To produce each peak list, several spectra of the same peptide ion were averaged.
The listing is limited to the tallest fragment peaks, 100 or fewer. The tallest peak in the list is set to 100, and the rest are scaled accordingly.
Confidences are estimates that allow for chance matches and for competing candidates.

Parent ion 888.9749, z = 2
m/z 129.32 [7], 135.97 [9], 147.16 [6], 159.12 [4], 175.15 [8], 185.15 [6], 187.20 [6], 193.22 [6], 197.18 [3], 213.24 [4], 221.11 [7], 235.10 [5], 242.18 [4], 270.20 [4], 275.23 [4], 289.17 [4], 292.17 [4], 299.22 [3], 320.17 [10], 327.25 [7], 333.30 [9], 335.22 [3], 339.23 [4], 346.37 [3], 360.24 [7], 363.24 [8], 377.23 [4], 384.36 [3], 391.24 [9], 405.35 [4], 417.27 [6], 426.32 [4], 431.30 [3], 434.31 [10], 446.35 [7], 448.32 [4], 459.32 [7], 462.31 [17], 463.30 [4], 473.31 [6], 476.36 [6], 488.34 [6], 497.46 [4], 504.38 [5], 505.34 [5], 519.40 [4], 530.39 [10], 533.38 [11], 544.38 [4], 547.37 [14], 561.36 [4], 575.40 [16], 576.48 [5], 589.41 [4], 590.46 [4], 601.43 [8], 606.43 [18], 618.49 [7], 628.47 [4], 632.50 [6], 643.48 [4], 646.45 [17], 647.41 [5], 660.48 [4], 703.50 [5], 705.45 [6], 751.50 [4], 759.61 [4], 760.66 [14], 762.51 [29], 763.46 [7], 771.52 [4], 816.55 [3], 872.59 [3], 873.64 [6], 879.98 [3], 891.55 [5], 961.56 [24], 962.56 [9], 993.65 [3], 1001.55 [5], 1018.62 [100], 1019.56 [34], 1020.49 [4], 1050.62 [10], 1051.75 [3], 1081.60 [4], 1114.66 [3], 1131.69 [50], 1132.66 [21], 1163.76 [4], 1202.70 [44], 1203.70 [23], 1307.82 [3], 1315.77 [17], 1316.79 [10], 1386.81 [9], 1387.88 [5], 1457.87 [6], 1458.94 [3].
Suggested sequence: GYVAALALGAQGVC(cam)LGTR, firm
Modifications: carbamidomethylation on C14
Formula: C77H129N23O23S
Calculated monoisotopic mass: 1775.9352 Da
Order not fixed by the main ion series: G1-Y2, A10-Q11, G16-T17
Fragment matches:
mz,ion
135.97,imm Y
175.15,y1+
193.22,a2+
221.11,b2+
292.17,a3+
320.17,b3+
333.30,y3+
363.24,a4+
391.24,b4+
434.31,a5+
446.35,y4+
462.31,b5+
463.30,b5+ 13C
547.37,a6+
575.40,b6+
576.48,b6+ 13C
589.41,y5-NH3+
606.43,y5+
618.49,a7+
628.47,b7-H2O+
646.45,b7+
647.41,b7+ 13C
705.45,y6+
759.61,b8+
762.51,y7+
763.46,y7+ 13C
816.55,b9+
872.59,y8-H2O+
961.56,y9+
962.56,y9+ 13C
1001.55,y10-NH3+
1018.62,y10+
1019.56,y10+ 13C
1114.66,y11-NH3+
1131.69,y11+
1132.66,y11+ 13C
1202.70,y12+
1203.70,y12+ 13C
1315.77,y13+
1316.79,y13+ 13C
1386.81,y14+
1387.88,y14+ 13C
1457.87,y15+
1458.94,y15+ 13C

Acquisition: organism=Zea mays. Fragmentation by HCD. MS2 resolution: low (0.5 m/z tolerance).